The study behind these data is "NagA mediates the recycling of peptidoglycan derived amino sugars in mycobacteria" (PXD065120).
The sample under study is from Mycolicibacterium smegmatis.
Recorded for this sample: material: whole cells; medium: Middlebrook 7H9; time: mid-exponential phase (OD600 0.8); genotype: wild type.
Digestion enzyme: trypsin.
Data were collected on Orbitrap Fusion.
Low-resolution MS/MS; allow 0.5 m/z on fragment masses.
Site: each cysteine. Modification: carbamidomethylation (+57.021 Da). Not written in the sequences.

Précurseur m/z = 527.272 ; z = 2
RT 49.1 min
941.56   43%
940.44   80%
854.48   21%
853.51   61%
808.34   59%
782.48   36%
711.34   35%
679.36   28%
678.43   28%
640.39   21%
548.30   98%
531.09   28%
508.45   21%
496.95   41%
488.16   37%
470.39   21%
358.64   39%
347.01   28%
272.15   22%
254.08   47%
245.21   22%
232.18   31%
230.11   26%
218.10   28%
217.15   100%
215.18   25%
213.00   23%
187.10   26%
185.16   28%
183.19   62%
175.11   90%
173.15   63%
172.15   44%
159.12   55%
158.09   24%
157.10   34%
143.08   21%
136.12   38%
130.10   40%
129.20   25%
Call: ISAAYPFER
Assignment confidence: very strong, 99%
Mods: none; Molecular formula: C49H72N12O14; Theoretical neutral mass: 1052.5291 Da; Bonds covered: 6 of 8; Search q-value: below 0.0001; Protein match: Uncharacterized protein (MSMEI_5038, I7G6Z6); Residues the ladder does not order: P6-E8
Fragment matches:
ion	m/z
y4	548.30
y1	175.11
y8	940.44
a2	173.15
b2-H2O	183.19
y7	853.51
b3-H2O	254.08
y8 iso1	941.56
imm(Y)	136.12
y6	782.48
y5	711.34
y1-H2O	157.10
b3	272.15
y7 iso1	854.48